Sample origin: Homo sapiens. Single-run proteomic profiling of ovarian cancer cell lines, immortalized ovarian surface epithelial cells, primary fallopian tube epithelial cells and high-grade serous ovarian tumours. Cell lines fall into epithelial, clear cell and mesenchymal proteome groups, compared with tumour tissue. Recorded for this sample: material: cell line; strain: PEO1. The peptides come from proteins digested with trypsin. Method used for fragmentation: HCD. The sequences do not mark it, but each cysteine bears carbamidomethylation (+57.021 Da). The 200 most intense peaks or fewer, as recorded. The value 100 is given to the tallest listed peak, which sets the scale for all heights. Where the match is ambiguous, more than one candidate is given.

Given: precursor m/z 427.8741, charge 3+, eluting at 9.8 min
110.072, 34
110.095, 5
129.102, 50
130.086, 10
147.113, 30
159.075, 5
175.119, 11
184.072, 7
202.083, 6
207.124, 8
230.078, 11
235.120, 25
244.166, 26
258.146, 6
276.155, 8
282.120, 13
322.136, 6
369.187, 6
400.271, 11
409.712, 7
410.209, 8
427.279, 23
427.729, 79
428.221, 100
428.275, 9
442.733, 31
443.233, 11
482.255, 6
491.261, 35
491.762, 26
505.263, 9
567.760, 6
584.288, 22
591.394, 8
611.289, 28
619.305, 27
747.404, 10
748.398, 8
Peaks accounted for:
147.113 → y1
276.155 → y2
505.263 → y4
619.305 → y5
747.404 → y6
442.733 → y7^2+
491.261 → y8^2+
584.288 → y10^2+
230.078 → b2
129.102 → y1-H2O
130.086 → y1-NH3
258.146 → y2-H2O
482.255 → y8-H2O^2+
202.083 → a2
207.124 → internal PH-CO
235.120 → internal PH
110.072 → H immonium
443.233 → y7^2+ 13C
491.762 → y8^2+ 13C
ID: NDAPHKNTQEK
How sure: fairly high, 90%
Formula: C52H84N18O20
Calculated mass: 1280.6109 Da
Backbone bonds with an ion: 9 of 10
Source protein: Delta(14)-sterol reductase LBR (LBR, Q14739)
Location: 142-152
Protein's organism: Homo sapiens
Observed mass: 1280.600 Da